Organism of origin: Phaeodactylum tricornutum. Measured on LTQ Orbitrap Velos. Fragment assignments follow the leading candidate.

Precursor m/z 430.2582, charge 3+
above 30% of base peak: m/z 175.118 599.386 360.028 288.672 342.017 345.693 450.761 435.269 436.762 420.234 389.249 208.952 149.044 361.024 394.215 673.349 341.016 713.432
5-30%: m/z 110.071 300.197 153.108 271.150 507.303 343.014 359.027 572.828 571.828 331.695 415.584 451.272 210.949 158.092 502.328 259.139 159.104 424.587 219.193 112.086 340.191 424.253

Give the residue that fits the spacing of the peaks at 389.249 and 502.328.
They sit 113.079 apart, and that matches leucine or isoleucine (L/I) (residue mass 113.084).

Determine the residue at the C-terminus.
R, that is, arginine.

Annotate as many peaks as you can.
112.086 imm. R-17, 158.092 y1-17, 175.118 y1, 259.139 y2-17, 271.150 RN internal, 288.672 b2^2, 300.197 y5^2, 345.693 b3^2, 389.249 y3, 394.215 b4^2, 420.234 b1, 424.253 parent-18^3, 424.587 parent-17^3, 435.269 y7^2, 450.761 b5^2, 502.328 y4, 507.303 b6^2, 599.386 y5, 673.349 b3-17, 713.432 y6

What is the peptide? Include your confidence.
1. (+304.21)-DRNPLLTR	99%